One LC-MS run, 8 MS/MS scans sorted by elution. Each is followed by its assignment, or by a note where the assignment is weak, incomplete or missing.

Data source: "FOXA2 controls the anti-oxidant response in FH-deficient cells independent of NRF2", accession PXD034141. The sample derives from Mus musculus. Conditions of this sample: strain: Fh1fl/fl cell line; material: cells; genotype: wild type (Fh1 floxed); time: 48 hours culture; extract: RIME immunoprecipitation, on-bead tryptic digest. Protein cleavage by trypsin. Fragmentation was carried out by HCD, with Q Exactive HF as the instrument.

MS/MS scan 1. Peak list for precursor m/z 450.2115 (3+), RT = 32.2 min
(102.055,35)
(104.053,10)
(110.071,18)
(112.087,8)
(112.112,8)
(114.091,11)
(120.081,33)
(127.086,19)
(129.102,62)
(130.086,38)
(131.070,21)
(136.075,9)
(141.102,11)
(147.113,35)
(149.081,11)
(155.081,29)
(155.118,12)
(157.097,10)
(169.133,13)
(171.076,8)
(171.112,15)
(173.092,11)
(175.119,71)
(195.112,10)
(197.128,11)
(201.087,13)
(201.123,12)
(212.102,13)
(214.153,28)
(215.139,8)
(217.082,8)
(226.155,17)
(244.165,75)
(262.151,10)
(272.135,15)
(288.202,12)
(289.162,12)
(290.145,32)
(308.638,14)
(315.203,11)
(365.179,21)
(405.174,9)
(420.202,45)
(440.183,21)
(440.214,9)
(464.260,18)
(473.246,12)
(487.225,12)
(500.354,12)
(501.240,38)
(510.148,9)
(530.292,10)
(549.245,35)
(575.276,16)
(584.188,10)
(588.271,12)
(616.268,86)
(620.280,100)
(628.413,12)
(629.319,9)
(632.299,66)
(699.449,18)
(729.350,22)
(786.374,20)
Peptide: N[Deamidated]TRNEIAEMNR
Estimated probability: 0.85
Competing matches: NTRN[Deamidated]EIAEMNR, probability 0.15
The peaks do not settle the modification site.
Annotation (first sequence): 620.280: y5, 616.268: b5, 175.119: y1, 420.202: y3, 501.240: internal TRNE, 102.055: Imm-E, 549.245: y4, 729.350: b6, 365.179: b6²⁺, 272.135: y2-NH3, 308.638: b5²⁺, 289.162: y2, 487.225: b4, 588.271: a5, 104.053: Imm-M, 217.082: b2, 112.087: Imm-R-NH3

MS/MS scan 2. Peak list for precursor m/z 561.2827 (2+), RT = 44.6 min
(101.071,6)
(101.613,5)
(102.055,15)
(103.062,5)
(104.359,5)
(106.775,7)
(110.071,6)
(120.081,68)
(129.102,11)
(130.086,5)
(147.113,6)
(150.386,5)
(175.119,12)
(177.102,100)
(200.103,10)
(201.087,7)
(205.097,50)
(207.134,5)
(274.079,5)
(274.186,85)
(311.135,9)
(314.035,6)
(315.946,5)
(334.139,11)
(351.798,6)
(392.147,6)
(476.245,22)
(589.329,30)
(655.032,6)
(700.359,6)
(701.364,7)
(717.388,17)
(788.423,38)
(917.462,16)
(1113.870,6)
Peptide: GFEAQLSDVR
Estimated probability: 0.99
Competing matches: none in contention
Annotation: 177.102: a2, 274.186: y2, 120.081: Imm-F, 205.097: b2, 788.423: y7, 589.329: y5, 476.245: y4, 717.388: y6, 917.462: y8, 102.055: Imm-E, 175.119: y1, 334.139: b3, 200.103: internal AQ, 201.087: internal EA, 101.071: Imm-Q, 700.359: y6-NH3

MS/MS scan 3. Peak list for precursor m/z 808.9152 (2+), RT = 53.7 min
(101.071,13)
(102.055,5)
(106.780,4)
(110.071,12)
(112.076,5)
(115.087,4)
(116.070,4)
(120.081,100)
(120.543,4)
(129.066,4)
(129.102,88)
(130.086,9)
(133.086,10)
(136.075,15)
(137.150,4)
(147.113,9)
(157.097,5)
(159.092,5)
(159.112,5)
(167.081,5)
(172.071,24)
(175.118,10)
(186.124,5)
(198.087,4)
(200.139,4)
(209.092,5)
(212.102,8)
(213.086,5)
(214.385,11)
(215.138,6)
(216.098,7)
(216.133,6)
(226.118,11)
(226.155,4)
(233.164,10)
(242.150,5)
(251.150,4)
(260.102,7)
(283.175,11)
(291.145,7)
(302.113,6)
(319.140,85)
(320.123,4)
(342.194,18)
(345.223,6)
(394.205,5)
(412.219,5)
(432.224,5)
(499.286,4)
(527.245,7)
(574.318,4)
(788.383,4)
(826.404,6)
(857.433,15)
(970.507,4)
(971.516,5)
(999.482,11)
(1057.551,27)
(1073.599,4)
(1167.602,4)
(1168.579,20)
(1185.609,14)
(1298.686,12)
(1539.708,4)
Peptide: NGFIQSLKDDPSVS[Dehydrated]K
Estimated probability: 0.50
Competing matches: NGFIQSLKDDPS[Dehydrated]VSK, probability 0.20; NGFIQSLKD[Dehydrated]DPSVSK, probability 0.10; NGFIQSLKDD[Dehydrated]PSVSK, probability 0.10
The peaks do not settle the modification site.
Annotation (first sequence): 120.081: Imm-F, 129.102: y1-H2O, 319.140: b3, 1057.551: y10, 172.071: b2, 1168.579: y11-NH3, 857.433: y8, 1185.609: y11, 101.071: Imm-Q, 1298.686: y12, 147.113: y1, 130.086: y1-NH3, 216.098: internal QS, 291.145: a3, 302.113: b3-NH3, 216.133: y2, 432.224: b4, 242.150: internal IQ, 213.086: internal DP, 198.087: internal QS-H2O, 499.286: y5, 1167.602: y11-H2O

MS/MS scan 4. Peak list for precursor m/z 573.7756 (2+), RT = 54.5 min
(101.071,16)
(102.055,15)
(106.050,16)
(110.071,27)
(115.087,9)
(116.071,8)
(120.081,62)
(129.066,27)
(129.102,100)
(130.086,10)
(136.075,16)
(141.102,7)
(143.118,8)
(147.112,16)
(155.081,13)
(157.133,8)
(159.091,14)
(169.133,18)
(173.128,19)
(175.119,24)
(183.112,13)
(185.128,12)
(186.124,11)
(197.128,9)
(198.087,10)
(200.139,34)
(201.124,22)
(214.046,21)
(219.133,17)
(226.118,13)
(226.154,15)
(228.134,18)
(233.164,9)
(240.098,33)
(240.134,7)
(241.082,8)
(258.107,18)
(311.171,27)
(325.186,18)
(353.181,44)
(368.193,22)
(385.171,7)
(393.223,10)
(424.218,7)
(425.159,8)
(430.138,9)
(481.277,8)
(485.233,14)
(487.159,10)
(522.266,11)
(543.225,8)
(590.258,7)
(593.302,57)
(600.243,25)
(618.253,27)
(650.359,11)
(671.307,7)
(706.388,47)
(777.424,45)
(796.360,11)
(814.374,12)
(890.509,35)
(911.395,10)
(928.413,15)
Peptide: LSGDGMGPVNIS
Estimated probability: 0.90
Competing matches: none in contention
Annotation: 618.253: b7, 600.243: b7-H2O, 201.124: b2, 173.128: a2, 219.133: y2, 106.050: y1, 928.413: b10, 183.112: b2-H2O, 814.374: b9, 796.360: b9-H2O, 911.395: b10-NH3, 543.225: b6-H2O, 240.134: b3-H2O, 590.258: a7

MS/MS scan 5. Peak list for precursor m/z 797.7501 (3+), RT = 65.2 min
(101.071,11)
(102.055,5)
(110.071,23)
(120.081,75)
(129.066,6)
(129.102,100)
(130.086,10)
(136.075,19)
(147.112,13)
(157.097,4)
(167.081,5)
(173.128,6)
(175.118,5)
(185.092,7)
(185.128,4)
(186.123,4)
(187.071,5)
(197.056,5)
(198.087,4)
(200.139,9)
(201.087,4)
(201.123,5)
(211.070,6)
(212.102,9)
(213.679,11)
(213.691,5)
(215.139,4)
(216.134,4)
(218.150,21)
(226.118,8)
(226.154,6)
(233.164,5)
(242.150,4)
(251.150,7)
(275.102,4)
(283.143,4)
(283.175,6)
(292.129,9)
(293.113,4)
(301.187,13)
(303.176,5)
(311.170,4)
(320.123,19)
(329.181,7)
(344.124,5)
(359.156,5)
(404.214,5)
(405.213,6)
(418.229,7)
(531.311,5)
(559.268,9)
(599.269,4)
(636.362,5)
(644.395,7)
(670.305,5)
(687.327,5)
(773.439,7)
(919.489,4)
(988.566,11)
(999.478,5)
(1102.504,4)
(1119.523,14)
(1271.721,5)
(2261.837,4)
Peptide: N[Deamidated]GFIQSLKDDPSVSKEILAEAK selected as M+1
Estimated probability: 0.90
Competing matches: none in contention
Annotation: 129.102: y1-H2O, 120.081: Imm-F, 218.150: y2, 320.123: b3, 1119.523: b10, 147.112: y1, 988.566: y9, 101.071: Imm-Q, 130.086: y1-NH3, 200.139: y2-H2O, 292.129: a3, 418.229: y4, 773.439: y7, 329.181: y3-H2O, 644.395: y6, 359.156: internal KDD, 531.311: y5, 1271.721: y12, 636.362: y12²⁺, 102.055: Imm-E, 201.123: y2-NH3, 1102.504: b10-NH3

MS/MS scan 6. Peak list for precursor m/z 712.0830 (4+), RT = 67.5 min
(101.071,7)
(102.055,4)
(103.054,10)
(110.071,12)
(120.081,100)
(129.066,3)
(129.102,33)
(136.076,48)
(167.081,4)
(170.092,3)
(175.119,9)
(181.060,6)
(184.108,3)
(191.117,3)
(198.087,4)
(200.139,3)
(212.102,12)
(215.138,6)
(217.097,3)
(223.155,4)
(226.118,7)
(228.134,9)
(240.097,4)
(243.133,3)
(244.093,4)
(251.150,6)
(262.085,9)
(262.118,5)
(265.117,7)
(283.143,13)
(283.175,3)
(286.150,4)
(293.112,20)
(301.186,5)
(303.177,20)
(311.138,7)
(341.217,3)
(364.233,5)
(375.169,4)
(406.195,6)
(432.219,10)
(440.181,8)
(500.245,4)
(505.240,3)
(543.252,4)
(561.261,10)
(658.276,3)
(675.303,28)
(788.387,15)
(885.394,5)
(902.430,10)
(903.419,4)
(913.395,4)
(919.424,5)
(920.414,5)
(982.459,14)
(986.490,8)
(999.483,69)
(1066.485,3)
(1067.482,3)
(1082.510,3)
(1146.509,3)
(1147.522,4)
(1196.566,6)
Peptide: FNKDQQSAFYEILNM[Oxidation]PNLNEEQR selected as M+1
Estimated probability: 0.50
Competing matches: FNKDQQSAFYEILN[Deamidated]M[Oxidation]PNLNEEQR, probability 0.25; FNKDQQ[Deamidated]SAFYEILNM[Oxidation]PNLNEEQR, probability 0.10; FNKDQ[Deamidated]QSAFYEILNM[Oxidation]PNLNEEQR, probability 0.05
Annotation (first sequence): 120.081: Imm-F, 999.483: y8, 136.076: Imm-Y, 675.303: y5, 293.112: internal YE, 303.177: y2, 788.387: y6, 982.459: y8-NH3, 283.143: internal FY-CO, 212.102: internal PN, 561.261: y4, 902.430: y7, 432.219: y3, 175.119: y1, 228.134: internal LN, 262.085: internal NM[Oxidation], 440.181: internal FYE, 311.138: internal FY, 265.117: internal YE-CO, 101.071: Imm-Q, 215.138: internal EI-CO, 1196.566: y10-CH4SO, 406.195: internal YEI, 919.424: b8, 262.118: b2, 102.055: Imm-E, 500.245: y8²⁺, 543.252: y4-H2O, 244.093: internal DQ, 375.169: internal LNM[Oxidation], 1147.522: y9 isotope, 286.150: y2-NH3, 658.276: y5-NH3, 243.133: internal EI, 1067.482: b9 isotope, 200.139: internal LN-CO, 1146.509: y9, 341.217: internal ILN, 505.240: b4, 184.108: internal PN-CO, 1066.485: b9

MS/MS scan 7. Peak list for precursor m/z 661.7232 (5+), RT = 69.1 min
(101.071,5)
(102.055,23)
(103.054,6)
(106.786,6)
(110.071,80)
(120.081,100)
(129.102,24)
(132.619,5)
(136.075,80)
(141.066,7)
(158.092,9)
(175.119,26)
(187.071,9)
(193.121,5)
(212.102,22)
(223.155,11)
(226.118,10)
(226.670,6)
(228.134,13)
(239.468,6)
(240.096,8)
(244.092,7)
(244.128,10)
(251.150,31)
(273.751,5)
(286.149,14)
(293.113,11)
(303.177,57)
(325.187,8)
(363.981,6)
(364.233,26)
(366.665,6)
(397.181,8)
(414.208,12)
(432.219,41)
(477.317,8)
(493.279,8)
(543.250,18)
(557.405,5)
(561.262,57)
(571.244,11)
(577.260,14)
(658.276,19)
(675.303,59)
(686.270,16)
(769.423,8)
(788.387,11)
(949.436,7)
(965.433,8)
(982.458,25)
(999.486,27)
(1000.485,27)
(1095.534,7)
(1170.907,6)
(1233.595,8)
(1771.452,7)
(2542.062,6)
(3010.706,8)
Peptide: ADN[Deamidated]KFNKEQQN[Deamidated]AFYEILHLPNLNEEQR
Estimated probability: 0.20
Competing matches: ADN[Deamidated]KFN[Deamidated]KEQQNAFYEILHLPNLNEEQR, probability 0.20; ADN[Deamidated]KFNKEQQNAFYEILHLPNLNEEQR selected as M+1, probability 0.15; ADN[Deamidated]KFNKEQQ[Deamidated]NAFYEILHLPNLNEEQR, probability 0.05
Annotation (first sequence): 120.081: Imm-F, 110.071: Imm-H, 136.075: Imm-Y, 675.303: y5, 303.177: y2, 561.262: y4, 432.219: y3, 251.150: internal LH, 1000.485: y8 isotope, 999.486: y8, 175.119: y1, 364.233: internal ILH, 982.458: y8-NH3, 102.055: Imm-E, 212.102: internal PN, 658.276: y5-NH3, 543.250: y4-H2O, 577.260: b5, 286.149: y2-NH3, 228.134: internal NL, 414.208: y3-H2O, 788.387: y6, 223.155: internal LH-CO, 293.113: internal YE, 244.128: internal N[Deamidated]K, 158.092: y1-NH3, 187.071: b2, 493.279: internal EILH, 325.187: internal LPN, 477.317: internal ILHL, 1095.534: y9-NH3, 244.092: internal QN[Deamidated], 101.071: Imm-Q

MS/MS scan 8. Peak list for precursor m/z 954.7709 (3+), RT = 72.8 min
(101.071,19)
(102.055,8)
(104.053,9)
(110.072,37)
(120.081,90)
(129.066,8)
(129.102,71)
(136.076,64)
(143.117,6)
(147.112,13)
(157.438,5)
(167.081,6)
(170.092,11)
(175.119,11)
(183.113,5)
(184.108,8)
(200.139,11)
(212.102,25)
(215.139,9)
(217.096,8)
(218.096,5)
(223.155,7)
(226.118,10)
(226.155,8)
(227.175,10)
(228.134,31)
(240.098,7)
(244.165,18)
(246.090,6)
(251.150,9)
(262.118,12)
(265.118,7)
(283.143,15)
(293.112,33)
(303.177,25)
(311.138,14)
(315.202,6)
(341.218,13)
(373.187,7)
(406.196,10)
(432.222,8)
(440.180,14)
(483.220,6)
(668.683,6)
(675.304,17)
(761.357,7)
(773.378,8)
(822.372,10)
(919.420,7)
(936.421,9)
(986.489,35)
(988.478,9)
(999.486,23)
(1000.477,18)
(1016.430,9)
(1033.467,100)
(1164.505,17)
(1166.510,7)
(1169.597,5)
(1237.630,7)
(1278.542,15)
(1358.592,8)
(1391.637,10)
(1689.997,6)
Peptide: FNKDQQSAFYEILNMPNFNEEQR
Estimated probability: 0.75
Competing matches: none in contention
Annotation: 1033.467: y8, 120.081: Imm-F, 136.076: Imm-Y, 293.112: internal YE, 228.134: internal LN, 303.177: y2, 212.102: internal PN, 101.071: Imm-Q, 1164.505: y9, 675.304: y5, 283.143: internal FY-CO, 1278.542: y10, 440.180: internal FYE, 311.138: internal FY, 341.218: internal ILN, 262.118: b2, 175.119: y1, 200.139: internal LN-CO, 406.196: internal YEI, 227.175: internal IL, 1391.637: y11, 822.372: y6, 1016.430: y8-NH3, 936.421: y7, 104.053: Imm-M, 184.108: internal PN-CO, 432.222: y3, 1358.592: b11, 102.055: Imm-E, 373.187: b3-NH3, 761.357: b6, 265.118: internal YE-CO, 919.420: b8, 246.090: internal NM, 218.096: internal NM-CO